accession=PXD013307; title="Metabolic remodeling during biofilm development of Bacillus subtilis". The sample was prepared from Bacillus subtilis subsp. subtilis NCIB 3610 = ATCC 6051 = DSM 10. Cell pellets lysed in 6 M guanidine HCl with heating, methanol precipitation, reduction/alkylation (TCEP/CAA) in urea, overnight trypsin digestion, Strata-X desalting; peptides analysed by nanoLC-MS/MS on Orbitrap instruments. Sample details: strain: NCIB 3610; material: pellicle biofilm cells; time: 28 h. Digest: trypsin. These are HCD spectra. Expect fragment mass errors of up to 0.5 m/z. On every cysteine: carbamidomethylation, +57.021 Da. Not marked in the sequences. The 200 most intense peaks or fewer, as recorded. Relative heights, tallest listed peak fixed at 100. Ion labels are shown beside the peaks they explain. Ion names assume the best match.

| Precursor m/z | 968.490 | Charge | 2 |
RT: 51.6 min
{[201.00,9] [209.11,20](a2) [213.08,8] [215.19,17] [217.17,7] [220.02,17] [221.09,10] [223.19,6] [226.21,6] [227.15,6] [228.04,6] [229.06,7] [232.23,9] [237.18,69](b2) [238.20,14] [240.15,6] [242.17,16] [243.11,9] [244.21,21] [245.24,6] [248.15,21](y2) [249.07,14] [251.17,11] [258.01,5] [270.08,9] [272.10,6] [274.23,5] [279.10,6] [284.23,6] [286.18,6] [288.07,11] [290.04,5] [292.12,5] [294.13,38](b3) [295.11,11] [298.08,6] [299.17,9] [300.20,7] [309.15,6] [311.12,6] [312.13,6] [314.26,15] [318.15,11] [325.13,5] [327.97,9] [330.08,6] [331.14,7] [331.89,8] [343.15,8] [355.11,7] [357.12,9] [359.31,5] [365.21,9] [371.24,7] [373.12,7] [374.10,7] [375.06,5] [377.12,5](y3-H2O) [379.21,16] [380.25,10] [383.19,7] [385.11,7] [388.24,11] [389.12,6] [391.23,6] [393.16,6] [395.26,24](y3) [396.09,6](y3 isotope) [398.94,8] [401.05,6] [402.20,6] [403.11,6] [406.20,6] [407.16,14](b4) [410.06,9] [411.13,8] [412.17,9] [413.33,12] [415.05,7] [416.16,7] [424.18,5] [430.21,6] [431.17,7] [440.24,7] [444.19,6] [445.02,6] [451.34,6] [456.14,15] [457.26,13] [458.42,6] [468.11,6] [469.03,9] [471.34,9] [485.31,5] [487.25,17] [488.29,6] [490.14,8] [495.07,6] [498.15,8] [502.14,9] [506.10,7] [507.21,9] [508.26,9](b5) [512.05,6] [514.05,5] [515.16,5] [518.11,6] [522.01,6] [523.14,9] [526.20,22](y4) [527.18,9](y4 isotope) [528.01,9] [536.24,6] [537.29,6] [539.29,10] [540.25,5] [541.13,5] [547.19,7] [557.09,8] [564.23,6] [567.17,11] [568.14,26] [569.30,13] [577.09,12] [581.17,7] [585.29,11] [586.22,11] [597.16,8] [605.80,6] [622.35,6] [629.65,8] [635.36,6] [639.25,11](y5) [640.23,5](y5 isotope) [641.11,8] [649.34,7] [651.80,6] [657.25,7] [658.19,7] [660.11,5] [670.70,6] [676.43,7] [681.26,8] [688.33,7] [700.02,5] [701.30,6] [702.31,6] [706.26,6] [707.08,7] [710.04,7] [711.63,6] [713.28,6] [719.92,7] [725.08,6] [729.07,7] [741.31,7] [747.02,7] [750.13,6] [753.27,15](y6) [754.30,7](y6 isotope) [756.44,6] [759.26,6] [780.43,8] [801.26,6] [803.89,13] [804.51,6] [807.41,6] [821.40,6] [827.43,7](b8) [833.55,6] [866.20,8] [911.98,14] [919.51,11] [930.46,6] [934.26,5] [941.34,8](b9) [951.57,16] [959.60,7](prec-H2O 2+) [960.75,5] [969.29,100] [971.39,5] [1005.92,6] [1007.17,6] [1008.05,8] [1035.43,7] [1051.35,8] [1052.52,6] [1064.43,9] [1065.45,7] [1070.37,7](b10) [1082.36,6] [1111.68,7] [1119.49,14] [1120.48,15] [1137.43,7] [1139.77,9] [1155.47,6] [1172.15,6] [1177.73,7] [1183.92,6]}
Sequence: VHGLTGDFNEINIMFTK - almost certain
Formula: C87H134N22O26S
Calculated mass: 1934.9560 Da
Intensity explained: 17%
Bond coverage: 12 of 16
Protein match: Copper transport protein CutJ (cutJ, C0SP95)
Residues: 523-539
Taxon: Bacillus subtilis
Residues whose order the peaks leave open: V1-H2, G6-F8, T16-K17